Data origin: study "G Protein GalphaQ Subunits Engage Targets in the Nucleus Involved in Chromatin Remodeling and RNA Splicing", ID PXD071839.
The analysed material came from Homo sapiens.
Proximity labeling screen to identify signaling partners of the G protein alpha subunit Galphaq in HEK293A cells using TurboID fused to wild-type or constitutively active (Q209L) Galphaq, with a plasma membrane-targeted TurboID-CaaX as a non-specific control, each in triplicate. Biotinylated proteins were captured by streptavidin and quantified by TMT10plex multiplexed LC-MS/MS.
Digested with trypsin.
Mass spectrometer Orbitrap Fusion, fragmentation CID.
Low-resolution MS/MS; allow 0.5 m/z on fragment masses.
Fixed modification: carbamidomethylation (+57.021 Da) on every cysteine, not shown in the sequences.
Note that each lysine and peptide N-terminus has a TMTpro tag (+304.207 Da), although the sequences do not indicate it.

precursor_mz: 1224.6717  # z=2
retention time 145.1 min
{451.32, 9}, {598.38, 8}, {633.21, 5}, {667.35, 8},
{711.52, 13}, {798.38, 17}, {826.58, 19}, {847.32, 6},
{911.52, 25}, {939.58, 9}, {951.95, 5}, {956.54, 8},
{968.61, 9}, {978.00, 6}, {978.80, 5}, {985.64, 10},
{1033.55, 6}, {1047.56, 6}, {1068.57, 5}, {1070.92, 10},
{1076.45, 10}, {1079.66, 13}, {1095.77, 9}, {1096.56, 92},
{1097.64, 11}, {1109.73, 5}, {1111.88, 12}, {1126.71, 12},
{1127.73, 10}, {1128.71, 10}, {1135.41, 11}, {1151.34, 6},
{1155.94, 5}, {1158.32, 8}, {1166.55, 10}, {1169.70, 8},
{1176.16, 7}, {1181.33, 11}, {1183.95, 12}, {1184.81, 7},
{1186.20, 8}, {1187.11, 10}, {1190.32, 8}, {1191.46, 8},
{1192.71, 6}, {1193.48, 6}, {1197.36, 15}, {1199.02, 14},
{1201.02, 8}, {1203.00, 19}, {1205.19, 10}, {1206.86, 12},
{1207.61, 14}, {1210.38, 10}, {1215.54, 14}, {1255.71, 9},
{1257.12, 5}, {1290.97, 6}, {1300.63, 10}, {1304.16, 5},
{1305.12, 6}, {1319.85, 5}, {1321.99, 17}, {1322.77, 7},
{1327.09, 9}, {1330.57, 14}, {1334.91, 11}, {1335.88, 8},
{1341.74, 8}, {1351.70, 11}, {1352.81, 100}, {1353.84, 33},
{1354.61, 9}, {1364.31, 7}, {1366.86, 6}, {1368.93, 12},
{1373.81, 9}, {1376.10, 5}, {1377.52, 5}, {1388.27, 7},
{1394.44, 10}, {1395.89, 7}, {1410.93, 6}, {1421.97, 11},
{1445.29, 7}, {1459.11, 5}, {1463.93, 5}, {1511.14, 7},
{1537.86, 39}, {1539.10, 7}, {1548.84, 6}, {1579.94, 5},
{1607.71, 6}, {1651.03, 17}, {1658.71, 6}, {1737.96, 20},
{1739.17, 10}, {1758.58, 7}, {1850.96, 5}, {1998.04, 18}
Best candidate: FTNMLGQPGSTALDLFK (confident)
Mods: only the fixed ones
Molecular formula: C99[13C]14H180N22[15N]4O31S
Theoretical neutral mass: 2447.3380 Da
Cleavages seen: 11 of 16
Protein: Pre-mRNA-processing factor 40 homolog A (PRPF40A, O75400)
Protein positions: 646-662
Species: Homo sapiens
Precursor neutral mass: 2447.329 Da
Peak assignments:
451.32 y1
598.38 y2
667.35 b3
711.52 y3
798.38 b4
826.58 y4
911.52 b5
939.58 y5
968.61 b6
1068.57 a7
1079.66 b7-NH3
1096.56 b7
1097.64 b7+i
1215.54 parent-H2O^2
1255.71 y9
1319.85 b10-H2O
1352.81 y10
1353.84 y10+i
1463.93 y11-NH3
1537.86 y12
1651.03 y13
1737.96 b14
1850.96 b15
1998.04 b16